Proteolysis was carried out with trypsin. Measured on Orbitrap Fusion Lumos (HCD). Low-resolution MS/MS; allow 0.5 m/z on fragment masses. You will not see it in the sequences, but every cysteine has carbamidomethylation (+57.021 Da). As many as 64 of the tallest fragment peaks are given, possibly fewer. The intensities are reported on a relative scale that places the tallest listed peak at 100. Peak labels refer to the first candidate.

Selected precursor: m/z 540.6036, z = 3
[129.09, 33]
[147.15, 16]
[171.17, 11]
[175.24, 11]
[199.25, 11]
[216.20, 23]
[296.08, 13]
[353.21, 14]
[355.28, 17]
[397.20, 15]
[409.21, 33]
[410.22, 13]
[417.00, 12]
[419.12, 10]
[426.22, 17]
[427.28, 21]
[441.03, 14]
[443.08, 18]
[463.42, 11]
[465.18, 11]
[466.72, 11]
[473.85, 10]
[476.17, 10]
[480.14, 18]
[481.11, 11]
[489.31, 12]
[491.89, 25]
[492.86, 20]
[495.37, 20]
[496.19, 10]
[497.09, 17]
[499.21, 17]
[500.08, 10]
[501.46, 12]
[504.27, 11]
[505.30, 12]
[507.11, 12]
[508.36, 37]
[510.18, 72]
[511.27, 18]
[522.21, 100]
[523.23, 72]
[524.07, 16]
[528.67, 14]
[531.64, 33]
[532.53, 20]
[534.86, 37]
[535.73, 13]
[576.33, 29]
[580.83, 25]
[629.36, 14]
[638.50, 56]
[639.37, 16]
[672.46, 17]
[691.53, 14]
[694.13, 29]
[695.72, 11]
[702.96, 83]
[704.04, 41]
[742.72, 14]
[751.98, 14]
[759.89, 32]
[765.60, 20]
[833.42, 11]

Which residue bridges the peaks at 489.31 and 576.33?
Subtraction gives 87.02, which matches the residue mass of serine (S) (87.03).

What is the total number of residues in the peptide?
The peptide has 14 residues.

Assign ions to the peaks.
147.15 -> y(1); 489.31 -> y(4); 576.33 -> y(5); 417.00 -> y(7)^2; 473.85 -> y(8)^2; 580.83 -> y(10)^2; 638.50 -> y(11)^2; 702.96 -> y(12)^2; 759.89 -> y(13)^2; 216.20 -> b(2); 129.09 -> y(1)-H2O; 443.08 -> b(4)-NH3; 534.86 -> precursor-H2O^3

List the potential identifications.
* TNEDDVNKQSSVRK	very strong, 99%

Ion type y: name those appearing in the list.
y1, y4, y5, y7, y8, y10, y11, y12 and y13.